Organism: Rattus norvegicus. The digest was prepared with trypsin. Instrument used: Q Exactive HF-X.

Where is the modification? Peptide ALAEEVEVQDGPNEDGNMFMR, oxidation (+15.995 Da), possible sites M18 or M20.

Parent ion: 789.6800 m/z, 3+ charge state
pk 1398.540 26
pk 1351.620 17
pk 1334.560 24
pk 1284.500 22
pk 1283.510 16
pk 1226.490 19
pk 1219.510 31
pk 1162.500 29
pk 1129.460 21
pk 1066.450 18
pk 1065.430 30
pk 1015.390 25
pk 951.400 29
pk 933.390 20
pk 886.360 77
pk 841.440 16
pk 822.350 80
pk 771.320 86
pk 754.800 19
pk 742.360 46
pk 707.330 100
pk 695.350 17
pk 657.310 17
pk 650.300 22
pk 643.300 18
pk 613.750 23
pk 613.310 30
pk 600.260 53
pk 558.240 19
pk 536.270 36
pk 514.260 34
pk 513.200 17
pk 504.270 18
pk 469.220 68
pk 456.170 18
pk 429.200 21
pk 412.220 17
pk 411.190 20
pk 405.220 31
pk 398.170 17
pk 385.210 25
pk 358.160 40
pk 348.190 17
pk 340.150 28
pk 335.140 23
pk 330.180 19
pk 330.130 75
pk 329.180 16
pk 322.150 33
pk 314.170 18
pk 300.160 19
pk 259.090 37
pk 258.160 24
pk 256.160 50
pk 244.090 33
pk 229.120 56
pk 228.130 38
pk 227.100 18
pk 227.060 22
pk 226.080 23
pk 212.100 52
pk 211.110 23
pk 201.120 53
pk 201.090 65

The signal assigned to y(2) at 322.150 and y(3) at 469.220 is compatible with M20 and not with M18. Assigned site M20: ALAEEVEVQDGPNEDGNMFM(+15.99)R.

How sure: very high, 98%
Fragment ions: 707.330: y(6)-CH4SO, 771.320: y(6), 822.350: y(7)-CH4SO, 886.360: y(7), 330.130: int. AEE, 469.220: y(3), 600.260: y(4), 742.360: b(7), 358.160: int. EEV, 514.260: b(5), 322.150: y(2), 1219.510: y(11)-CH4SO, 613.310: b(6), 951.400: y(8)-CH4SO, 340.150: int. EEV-H2O, 1398.540: y(12), 1015.390: y(8), 385.210: b(4), 613.750: y(10)²⁺, 1129.460: y(9), 429.200: int. AEEV, 754.800: y(13)-H2O²⁺, 1226.490: y(10), 314.170: int. LAE, 456.170: int. PNED, 841.440: b(8), 1283.510: y(11)